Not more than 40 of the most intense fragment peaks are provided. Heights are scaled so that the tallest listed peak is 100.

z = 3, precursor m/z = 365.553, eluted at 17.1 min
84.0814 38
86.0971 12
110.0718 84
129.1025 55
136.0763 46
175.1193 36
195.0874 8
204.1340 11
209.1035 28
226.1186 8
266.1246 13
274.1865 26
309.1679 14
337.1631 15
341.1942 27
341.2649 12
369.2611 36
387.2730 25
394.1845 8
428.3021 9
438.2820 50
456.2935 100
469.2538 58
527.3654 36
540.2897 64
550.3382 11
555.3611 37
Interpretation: RLVSVAGAHGK
Confidence: confident, 99%
Formula: C47H83N17O13
Monoisotopic mass: 1093.6356 Da
Intensity explained: 80%
Backbone bonds with an ion: 6 of 10
Order not fixed by the main ion series: R1-V3, G7-A8, G10-K11
Peak assignments:
b4: 456.2935
H immonium: 110.0718
y6: 540.2897
y5: 469.2538
y1-18: 129.1025
b4-18: 438.2820
K-17 immonium: 84.0814
b5: 555.3611
a5: 527.3654
b3: 369.2611
AH internal: 209.1035
y3: 341.1942
AGAH internal: 337.1631
GAH internal: 266.1246
a3: 341.2649
L/I immonium: 86.0971
y2: 204.1340
a4: 428.3021
HG internal: 195.0874

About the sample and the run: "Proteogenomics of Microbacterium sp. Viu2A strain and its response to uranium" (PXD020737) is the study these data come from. The analysed material came from Microbacterium sp. Conditions of this sample: strain: Viu2A. Proteolytic enzyme: trypsin. Acquisition instrument: Q Exactive HF.